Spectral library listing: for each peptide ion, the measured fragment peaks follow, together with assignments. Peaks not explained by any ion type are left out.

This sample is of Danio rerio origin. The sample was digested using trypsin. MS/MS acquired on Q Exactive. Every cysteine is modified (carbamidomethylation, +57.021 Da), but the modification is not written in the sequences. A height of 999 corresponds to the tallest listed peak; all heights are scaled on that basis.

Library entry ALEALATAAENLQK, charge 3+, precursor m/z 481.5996
101.0713 111 immonium Q
102.0550 211 immonium E
129.1021 624 y1-H2O
130.0862 421 y1-NH3
147.1125 616 y1
157.1332 999 a2
185.1284 612 b2
256.1646 105 internal-ALA
257.1613 130 y2-H2O
258.1442 270 y2-NH3
275.1711 136 y2
296.1614 102 b3-H2O
314.1712 388 b3
315.1301 199 internal-AEN
385.2061 316 b4
498.2959 142 b5
502.2930 252 y4
631.3378 388 y5
702.3779 532 y6
741.4144 140 b8
773.4087 229 y7
874.4572 136 y8
Posterior probability: 0.99

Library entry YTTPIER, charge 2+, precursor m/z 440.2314
70.0657 248 immonium P
74.0605 95 immonium T
84.0447 105 immonium E-H2O
86.0968 999 immonium L/I
102.0551 30 immonium E
136.0754 518 immonium Y
158.0920 28 y1-NH3
175.1188 208 y1
237.1227 164 a2
247.1071 178 b2-H2O
257.6522 162 y4(2+)
265.1180 50 b2
299.1705 64 y5-H2O(2+)
304.1599 35 y2
348.1552 35 b3-H2O
417.2451 86 y3
497.2717 35 y4-NH3
514.2975 383 y4
615.3456 176 y5
716.3936 71 y6
Posterior probability: 0.99

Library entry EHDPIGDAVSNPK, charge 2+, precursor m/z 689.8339
110.0714 215 immonium H
129.1021 142 y1-H2O
130.0859 45 y1-NH3
147.1126 112 y1
226.1539 76 y2-H2O
239.1136 63 a2
244.1650 314 y2
249.0975 668 b2-H2O
253.0923 155 internal-HD
267.1080 788 b2
341.1809 43 y3-NH3
358.2085 85 y3
364.1241 672 b3-H2O
382.1344 663 b3
383.1918 86 internal-DPIG
445.2396 187 y4
454.2296 65 internal-PIGDA
461.1757 50 b4-H2O
499.2660 43 y10(2+)
544.3082 48 y5
574.2614 39 b5-H2O
615.3441 169 y6
625.3151 78 y12(2+)
680.8307 87 precursor-H2O(2+)
730.3677 46 y7
787.3926 351 y8
835.3588 39 b8
900.4791 93 y9
980.4987 41 y10-NH3
997.5286 999 y10
1112.5565 293 y11
Posterior probability: 0.99

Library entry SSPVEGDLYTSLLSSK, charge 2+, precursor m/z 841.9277
129.1024 145 y1-H2O
130.0862 97 y1-NH3
136.0754 174 immonium Y
147.0766 66 a2
147.1124 214 y1
169.1332 999 internal-PV-CO
175.0716 55 b2
197.1281 561 internal-PV
201.1230 116 internal-SL
229.1187 68 internal-VE
234.1445 133 y2
254.1132 235 b3-H2O
272.1235 85 b3
321.1767 299 y3
326.1700 331 internal-PVE
343.1978 120 a4
371.1917 76 b4
383.1949 67 internal-PVEG
434.2599 202 y4
498.2176 203 internal-PVEGD
547.3430 105 y5
611.3021 82 internal-PVEGDL
634.3777 180 y6
735.4232 277 y7
754.8934 303 y14(2+)
898.4877 354 y8
1011.5711 201 y9
1126.5942 146 y10
1183.6184 591 y11
1294.6556 125 y12-H2O
1312.6611 712 y12
1411.7316 170 y13
Posterior probability: 0.99